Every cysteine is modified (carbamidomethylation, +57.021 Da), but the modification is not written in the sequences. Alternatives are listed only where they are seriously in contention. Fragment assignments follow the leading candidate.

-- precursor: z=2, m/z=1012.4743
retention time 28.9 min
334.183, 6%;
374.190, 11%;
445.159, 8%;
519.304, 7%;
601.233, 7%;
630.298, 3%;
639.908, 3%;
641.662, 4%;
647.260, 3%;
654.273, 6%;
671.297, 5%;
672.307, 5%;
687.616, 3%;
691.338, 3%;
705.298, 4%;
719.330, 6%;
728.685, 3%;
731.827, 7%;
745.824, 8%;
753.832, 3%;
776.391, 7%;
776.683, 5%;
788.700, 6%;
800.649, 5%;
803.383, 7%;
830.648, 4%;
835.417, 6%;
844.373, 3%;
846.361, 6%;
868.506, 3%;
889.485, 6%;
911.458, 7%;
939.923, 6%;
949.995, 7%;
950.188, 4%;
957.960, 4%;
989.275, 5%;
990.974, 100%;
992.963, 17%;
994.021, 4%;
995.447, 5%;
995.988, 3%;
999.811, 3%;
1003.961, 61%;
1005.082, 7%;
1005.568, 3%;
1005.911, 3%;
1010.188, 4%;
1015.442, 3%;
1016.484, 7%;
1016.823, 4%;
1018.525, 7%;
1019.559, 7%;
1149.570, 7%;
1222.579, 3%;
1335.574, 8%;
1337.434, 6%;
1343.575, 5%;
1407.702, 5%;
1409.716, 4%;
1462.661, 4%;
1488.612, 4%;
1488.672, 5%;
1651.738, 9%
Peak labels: y(4) = 519.304, y(6) = 776.391, y(7) = 889.485, y(8) = 1018.525, y(9) = 1149.570, b(3) = 374.190, b(5)-NH3 = 601.233, b(12)-NH3 = 1488.612, prec-NH3 2+ = 1003.961
Proposed peptide: AMK(carb)DEEKMELQEMQLK, very low, 20%; else (carb)-AMKDEEKMELQEMQLK, very low, 10%; else (carb)-AMKDEEKMEIQEMQLK, very low, 10%

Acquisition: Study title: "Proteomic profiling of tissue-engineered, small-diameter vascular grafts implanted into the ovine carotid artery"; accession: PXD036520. Sample: Ovis aries. The proteins had been digested by trypsin. The instrument used was timsTOF Pro.